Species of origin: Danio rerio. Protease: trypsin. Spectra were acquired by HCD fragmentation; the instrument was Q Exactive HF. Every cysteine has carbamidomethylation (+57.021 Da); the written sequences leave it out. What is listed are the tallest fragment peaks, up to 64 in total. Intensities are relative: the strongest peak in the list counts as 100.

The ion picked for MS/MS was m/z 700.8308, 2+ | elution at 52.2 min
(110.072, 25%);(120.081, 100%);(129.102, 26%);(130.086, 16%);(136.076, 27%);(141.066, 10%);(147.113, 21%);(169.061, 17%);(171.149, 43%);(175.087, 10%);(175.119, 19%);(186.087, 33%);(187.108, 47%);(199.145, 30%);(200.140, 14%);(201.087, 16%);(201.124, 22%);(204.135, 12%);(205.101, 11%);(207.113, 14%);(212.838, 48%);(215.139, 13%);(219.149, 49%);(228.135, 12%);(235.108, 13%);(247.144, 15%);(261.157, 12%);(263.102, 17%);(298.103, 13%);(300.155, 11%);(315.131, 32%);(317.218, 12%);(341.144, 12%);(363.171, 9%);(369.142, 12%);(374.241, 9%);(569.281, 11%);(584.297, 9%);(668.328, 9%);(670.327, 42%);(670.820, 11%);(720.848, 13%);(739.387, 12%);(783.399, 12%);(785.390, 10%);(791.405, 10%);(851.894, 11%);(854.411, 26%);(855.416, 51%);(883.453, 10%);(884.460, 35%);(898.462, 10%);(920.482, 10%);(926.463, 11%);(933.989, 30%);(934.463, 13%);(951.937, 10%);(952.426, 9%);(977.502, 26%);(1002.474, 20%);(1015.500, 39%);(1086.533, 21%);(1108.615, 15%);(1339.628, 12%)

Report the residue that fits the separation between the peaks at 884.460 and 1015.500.
They sit 131.040 apart, and that matches methionine (M) (residue mass 131.040).

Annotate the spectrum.
y1 (147.113), y4 (569.281), y5 (670.327), y6 (783.399), y7 (884.460), y8 (1015.500), y9 (1086.533), b2 (186.087), b3 (315.131), y1-H2O (129.102), y1-NH3 (130.086), b2-NH3 (169.061), b3-NH3 (298.103), b4-NH3 (369.142), Y immonium (136.076)

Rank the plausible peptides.
ANEAMTLTCYVK
Posterior probability: 99%

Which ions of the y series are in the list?
y1, y4, y5, y6, y7, y8 and y9.

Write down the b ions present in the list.
b2 and b3.

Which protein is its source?
Ig mu chain C region membrane-bound form isoform X1 (ighd, A0AC58J2Q5), residues 482 to 493.